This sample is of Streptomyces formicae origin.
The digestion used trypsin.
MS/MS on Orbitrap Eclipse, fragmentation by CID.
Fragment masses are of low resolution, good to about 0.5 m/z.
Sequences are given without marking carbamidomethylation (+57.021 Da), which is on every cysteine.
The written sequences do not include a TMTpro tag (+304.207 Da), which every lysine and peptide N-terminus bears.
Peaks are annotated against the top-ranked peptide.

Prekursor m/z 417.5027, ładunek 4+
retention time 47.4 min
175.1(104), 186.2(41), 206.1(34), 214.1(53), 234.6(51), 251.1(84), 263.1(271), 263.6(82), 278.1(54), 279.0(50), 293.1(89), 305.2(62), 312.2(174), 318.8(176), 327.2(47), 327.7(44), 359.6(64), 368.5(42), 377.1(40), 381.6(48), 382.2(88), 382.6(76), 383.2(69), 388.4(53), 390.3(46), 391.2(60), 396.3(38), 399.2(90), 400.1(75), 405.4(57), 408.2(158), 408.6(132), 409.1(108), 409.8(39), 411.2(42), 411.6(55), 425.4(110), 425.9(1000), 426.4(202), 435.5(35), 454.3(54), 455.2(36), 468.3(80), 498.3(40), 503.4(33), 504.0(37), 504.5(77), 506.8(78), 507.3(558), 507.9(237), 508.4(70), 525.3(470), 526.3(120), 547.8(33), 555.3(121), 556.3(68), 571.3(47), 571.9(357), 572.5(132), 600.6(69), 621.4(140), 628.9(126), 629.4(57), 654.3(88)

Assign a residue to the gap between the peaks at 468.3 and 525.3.
It works out to 57.0, which fits glycine (G) (residue mass 57.0).

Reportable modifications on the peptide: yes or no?
No modification to report.

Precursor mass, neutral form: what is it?
The neutral mass is 1665.982 Da, from (m/z − 1.00728) × 4.

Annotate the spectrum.
175.1 is y1; 312.2 is y2; 411.2 is y3; 468.3 is y4; 525.3 is y5; 263.1 is y5^2; 654.3 is y6; 425.9 is b2^2; 507.3 is b3^2; 571.9 is b4^2; 628.9 is b6^2; 390.3 is a1; 526.3 is y5+i

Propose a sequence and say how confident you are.
LKYEGGVHR
Probability correct: 0.99

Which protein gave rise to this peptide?
Peptide chain release factor 1 (prfA, A0A291QG51), residues 178 to 186.

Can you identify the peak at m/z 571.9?
For m/z 571.9, the assignment is b4^2: the first 4 residues (LKYE), charge 2+.

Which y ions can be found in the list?
y1, y2, y3, y4, y5 and y6.